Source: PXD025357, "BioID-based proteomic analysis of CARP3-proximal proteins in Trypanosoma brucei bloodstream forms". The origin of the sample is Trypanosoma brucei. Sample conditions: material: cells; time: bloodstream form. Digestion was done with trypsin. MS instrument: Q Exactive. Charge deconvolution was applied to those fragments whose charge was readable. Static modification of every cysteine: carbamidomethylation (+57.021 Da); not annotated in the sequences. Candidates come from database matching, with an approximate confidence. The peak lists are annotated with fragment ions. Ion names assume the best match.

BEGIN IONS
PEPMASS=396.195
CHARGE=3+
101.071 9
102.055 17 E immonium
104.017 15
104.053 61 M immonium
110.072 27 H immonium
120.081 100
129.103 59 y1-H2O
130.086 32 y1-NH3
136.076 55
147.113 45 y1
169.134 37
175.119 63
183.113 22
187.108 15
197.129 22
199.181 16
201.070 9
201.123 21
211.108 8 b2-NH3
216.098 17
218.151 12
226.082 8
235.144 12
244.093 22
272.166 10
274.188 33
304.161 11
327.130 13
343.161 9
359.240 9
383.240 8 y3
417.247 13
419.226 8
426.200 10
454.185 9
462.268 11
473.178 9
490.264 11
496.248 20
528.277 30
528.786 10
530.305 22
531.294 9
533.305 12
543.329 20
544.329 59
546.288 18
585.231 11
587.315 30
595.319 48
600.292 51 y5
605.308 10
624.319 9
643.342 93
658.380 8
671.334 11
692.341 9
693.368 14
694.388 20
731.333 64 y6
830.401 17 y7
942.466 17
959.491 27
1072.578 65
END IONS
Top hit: LNEVMGCHVK, probability 99%
Modified residues: only the fixed ones
Molecular formula: C49H83N15O15S2
Bonds covered: 5 of 9
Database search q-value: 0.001
Neutral mass: 1185.563 Da
Residues the ladder does not order: L1-E3, G6-C7, H8-V9